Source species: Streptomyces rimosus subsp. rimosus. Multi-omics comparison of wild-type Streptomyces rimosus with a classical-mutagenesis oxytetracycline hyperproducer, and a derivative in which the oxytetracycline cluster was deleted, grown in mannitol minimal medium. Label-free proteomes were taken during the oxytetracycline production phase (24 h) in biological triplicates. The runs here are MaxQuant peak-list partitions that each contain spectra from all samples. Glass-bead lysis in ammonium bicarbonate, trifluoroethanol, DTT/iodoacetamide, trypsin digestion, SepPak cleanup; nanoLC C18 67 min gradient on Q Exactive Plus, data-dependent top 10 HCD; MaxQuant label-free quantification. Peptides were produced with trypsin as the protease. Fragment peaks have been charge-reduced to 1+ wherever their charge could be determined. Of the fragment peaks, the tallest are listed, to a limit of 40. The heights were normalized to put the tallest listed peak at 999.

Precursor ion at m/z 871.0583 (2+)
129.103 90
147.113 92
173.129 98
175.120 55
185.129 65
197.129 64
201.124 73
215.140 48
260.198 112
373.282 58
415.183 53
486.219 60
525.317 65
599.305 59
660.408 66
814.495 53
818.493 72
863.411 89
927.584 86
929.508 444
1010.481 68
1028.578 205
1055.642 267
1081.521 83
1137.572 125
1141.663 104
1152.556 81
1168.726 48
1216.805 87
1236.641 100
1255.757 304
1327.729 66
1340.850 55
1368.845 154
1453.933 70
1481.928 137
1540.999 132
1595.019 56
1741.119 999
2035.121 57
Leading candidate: SLPARPPVPVLAGLLLK - fairly high, 90%
Mods: none; Formula: C83H145N21O19; Error: -0.3 ppm; Intensity explained: 53%; Cleavages seen: 7 of 16; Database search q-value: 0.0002; Source protein: Beta sliding clamp (dnaN, A0ABY3Z4D5); Protein positions: 20-36; Neutral mass: 1740.102 Da; Order taken from the database: S1-L2, P3-R5, P6-V8, P9-G13
Labelled peaks: y1 (147.11), y2 (260.20), y3 (373.28), y12 (1216.81), y15 (1541.00), b2 (201.12), b5 (525.32), b8 (818.49), b13 (1255.76), b14 (1368.85), b15 (1481.93), b16 (1595.02), y1-18 (129.10), a2 (173.13), a14 (1340.85), a15 (1453.93), precursor (1741.12)